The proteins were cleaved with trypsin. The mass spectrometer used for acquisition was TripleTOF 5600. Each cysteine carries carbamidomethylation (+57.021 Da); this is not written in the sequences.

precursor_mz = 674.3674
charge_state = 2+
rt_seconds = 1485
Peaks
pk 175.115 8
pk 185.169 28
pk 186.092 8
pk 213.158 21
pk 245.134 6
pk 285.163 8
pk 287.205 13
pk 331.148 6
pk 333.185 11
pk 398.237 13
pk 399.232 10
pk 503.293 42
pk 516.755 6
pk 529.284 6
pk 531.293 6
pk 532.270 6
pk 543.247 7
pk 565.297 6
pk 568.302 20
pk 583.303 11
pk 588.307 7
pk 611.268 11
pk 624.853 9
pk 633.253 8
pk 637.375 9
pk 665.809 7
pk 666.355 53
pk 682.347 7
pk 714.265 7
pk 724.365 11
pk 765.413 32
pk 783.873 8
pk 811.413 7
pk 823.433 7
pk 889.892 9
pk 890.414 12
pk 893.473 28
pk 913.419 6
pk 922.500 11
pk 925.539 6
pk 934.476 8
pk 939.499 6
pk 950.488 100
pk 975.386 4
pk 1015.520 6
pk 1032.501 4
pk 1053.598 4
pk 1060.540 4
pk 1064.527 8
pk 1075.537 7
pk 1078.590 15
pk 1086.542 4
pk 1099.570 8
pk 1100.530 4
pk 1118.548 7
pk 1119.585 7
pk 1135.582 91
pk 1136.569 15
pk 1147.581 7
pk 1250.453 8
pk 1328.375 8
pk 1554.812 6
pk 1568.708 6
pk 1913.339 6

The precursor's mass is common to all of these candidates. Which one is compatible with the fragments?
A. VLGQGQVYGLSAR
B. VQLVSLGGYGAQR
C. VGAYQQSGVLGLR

It is A, VLGQGQVYGLSAR.

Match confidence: firm, 99%
Interpreted peaks: y_1 = 175.115, a_2 = 185.169, b_2 = 213.158, y_3 = 333.185, b_4 = 398.237, y_5 = 503.293, y_10-NH3++ = 531.293, b_6-H2O = 565.297, y_11++ = 568.302, b_6 = 583.303, y_12++ = 624.853, y_6 = 666.355, y_7 = 765.413, y_8 = 893.473, y_9 = 950.488, b_10 = 1015.520, y_10-H2O = 1060.540, y_10 = 1078.590, y_11-NH3 = 1118.548, y_11 = 1135.582, y_11 iso1 = 1136.569